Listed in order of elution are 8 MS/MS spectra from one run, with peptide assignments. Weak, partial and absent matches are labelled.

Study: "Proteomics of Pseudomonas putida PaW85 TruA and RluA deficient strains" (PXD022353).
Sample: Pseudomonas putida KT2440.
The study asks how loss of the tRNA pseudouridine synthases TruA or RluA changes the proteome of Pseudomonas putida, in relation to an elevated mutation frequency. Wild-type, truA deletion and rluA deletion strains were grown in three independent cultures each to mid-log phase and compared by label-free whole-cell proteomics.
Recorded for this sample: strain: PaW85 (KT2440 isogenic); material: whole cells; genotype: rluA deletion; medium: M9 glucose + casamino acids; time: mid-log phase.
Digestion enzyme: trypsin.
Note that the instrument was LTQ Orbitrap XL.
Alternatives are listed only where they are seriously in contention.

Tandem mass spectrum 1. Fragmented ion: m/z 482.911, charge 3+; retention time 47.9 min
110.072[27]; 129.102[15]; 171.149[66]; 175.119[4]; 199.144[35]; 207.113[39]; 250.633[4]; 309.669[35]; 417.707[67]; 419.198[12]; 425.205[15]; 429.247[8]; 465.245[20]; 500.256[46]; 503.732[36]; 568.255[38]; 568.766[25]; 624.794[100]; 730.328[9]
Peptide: VVLEGN[Deamidated]TDERGTR [confident, 98%]
Measured neutral mass: 1445.711 Da
Fragment assignments: 171.15 a2 | 175.12 y1 | 199.14 b2 | 309.67 y5++ | 417.71 y7++ | 503.73 y9++ | 568.26 y10++ | 624.79 y11++

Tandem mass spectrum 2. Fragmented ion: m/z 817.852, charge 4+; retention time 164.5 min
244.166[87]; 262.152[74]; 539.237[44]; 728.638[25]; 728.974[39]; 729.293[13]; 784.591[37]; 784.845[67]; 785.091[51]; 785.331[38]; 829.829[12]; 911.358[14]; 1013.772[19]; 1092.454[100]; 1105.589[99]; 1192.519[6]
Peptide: MPPDQQWTVPAGHYFMMGDNRDNSNDSR selected as M+2 [tentative, 60%] / none of these [tentative, 40%]
Measured neutral mass: 3267.379 Da (M+2 peak)
Fragment assignments: 262.15 y2 | 539.24 y9++ | 728.64 y19+++ | 728.97 y19+++ 13C | 784.59 y27++++ | 784.85 y27++++ 13C | 785.09 y27++++ 13C2 | 829.83 y14++ | 1092.45 y19++ | 1192.52 y21++

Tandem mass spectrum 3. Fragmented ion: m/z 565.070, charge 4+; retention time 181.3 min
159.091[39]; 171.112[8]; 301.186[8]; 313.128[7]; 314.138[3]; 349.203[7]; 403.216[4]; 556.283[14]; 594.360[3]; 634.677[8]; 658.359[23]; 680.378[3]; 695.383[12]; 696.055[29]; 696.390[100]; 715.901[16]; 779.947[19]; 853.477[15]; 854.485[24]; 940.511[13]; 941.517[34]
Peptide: GILADEVKAGDIVIIRYEGPK selected as M+1 [fairly confident, 90%]
Measured neutral mass: 2256.251 Da (M+1 peak)
Fragment assignments: 171.11 b2 | 301.19 y3 | 594.36 y10++ | 634.68 y17+++ | 658.36 y18+++ | 680.38 y12++ | 696.06 y19+++ | 696.39 y19+++ 13C | 715.90 y13++ | 779.95 y14++

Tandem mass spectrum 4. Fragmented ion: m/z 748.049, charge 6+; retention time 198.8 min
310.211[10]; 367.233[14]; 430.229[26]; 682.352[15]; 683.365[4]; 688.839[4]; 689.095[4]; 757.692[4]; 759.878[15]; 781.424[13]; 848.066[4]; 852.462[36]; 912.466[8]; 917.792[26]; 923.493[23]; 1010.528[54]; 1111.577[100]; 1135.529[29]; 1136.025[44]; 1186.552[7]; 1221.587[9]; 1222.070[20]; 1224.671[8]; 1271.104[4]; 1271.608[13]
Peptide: FINTMTQKPTVEQLVPLVATPDQDLKHHWDYLYEPDAK selected as M+2 [tentative, 45%] / FINTMTQKPTVEQLVPLVATPDQ[Deamidated]DLKHHWDYLYEPDAK selected as M+1 [doubtful, 15%] / none of these [tentative, 40%]
Measured neutral mass: 4482.250 Da (M+2 peak)
Fragment assignments (best match): 310.21 internal LVP | 430.23 y4 | 759.88 b13++ | 917.79 y23+++ | 1135.53 y18++ | 1136.03 y18++ 13C | 1221.59 y20++ | 1271.10 y21++ | 1271.61 y21++ 13C

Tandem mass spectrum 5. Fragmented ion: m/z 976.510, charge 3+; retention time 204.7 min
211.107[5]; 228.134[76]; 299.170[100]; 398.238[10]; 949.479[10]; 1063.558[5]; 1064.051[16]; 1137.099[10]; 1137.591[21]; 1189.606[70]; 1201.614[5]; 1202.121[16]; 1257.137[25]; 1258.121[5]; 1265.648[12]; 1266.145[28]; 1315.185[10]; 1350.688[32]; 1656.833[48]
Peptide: VQAVQQFGGN[Deamidated]IKPEQLPVELFEEQAK [leaning, 80%] / VQAVQQ[Deamidated]FGGNIKPEQLPVELFEEQAK [doubtful, 5%] / none of these [doubtful, 15%]
Measured neutral mass: 2926.508 Da
Fragment assignments (best match): 211.11 b2-NH3 | 228.13 b2 | 299.17 b3 | 398.24 b4 | 1064.05 y19++ | 1137.59 y20++ | 1189.61 y10 | 1201.61 y21++ | 1257.14 y22-NH3++ | 1265.65 y22++ | 1266.15 y22++ 13C | 1315.19 y23++ | 1350.69 y24++ | 1656.83 y14

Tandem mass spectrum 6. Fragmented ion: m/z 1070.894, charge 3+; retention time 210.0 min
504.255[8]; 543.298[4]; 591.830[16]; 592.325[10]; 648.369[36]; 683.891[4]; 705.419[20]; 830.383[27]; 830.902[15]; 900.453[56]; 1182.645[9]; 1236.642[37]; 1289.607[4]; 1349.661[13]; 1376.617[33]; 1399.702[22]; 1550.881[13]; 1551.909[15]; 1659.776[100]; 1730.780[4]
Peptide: PLPTLKDQFAALIAAPSVSC[Carbamidomethyl]TQPALDQSNR selected as M+1 [fairly confident, 90%]
Measured neutral mass: 3209.660 Da (M+1 peak)
Fragment assignments: 504.26 y4 | 591.83 b11++ | 648.37 b12++ | 830.38 y15++ | 900.45 y8 | 1182.65 b11 | 1289.61 y11 | 1376.62 y12 | 1550.88 b15 | 1659.78 y15 | 1730.78 y16

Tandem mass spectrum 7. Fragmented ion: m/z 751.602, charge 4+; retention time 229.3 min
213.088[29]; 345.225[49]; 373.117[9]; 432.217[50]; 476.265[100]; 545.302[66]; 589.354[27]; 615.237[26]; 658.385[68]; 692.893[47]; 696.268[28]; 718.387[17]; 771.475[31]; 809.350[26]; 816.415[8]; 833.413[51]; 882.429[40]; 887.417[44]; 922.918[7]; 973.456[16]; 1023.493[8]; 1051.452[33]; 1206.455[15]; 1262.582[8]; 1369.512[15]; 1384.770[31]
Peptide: ETLPDC[Carbamidomethyl]LEVTAWTSHADGSVDEIMGLR selected as M+1 [fairly confident, 90%]
Measured neutral mass: 3002.379 Da (M+1 peak)
Fragment assignments: 213.09 b2-H2O | 345.23 y3 | 373.12 internal PDC[Carbamidomethyl] | 476.27 y4 | 589.35 y5 | 718.39 y6 | 833.41 y7 | 887.42 y16++ | 922.92 y17++ | 973.46 y18++ | 1262.58 y12

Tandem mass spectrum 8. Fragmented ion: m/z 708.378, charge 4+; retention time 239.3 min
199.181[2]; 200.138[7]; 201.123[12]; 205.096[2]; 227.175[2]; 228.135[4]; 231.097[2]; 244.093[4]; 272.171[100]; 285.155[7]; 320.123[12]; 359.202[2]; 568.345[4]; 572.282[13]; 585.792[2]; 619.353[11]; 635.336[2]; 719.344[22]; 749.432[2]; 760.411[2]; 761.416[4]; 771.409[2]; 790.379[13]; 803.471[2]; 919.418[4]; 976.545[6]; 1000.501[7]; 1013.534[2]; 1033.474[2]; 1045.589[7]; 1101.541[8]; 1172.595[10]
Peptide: no reliable match
Measured neutral mass: 2829.483 Da